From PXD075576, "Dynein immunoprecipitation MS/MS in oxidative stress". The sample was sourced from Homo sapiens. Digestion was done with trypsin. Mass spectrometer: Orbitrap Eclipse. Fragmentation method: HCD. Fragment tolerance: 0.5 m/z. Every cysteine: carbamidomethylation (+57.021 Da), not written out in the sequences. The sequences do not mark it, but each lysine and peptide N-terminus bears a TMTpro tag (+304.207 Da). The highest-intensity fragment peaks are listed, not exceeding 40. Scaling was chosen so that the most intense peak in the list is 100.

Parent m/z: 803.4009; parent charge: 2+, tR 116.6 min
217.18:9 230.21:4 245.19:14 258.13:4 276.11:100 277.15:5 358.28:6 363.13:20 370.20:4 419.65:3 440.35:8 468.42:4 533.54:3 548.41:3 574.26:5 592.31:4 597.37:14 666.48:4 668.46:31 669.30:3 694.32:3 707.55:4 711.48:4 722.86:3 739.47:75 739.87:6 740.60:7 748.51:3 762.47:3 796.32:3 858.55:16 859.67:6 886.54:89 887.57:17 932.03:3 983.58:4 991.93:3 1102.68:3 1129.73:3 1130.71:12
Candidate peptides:
1. YEAAFPFLSPC [99%]
Modified residues: only the fixed ones
Chemical formula: C70[13C]7H109N13[15N]2O20S
Precursor error: +0.2 ppm
Share of listed intensity explained: 78%
Bonds covered: 9 of 10
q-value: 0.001
Source protein: UPF0598 protein C8orf82 (C8orf82, Q6P1X6)
Protein positions: 88-98
Precursor neutral mass: 1604.787 Da
Termini: one end was not made by the enzyme
Order taken from the database: P10-C11
Peak annotations:
m/z 258.13: y2-18
m/z 276.11: y2
m/z 363.13: y3
m/z 440.35: a1
m/z 468.42: b1
m/z 597.37: b2
m/z 668.46: b3
m/z 669.30: b3 isotope
m/z 711.48: a4
m/z 739.47: b4
m/z 858.55: a5
m/z 886.54: b5
m/z 887.57: b5 isotope
m/z 983.58: b6
m/z 1102.68: a7
m/z 1130.71: b7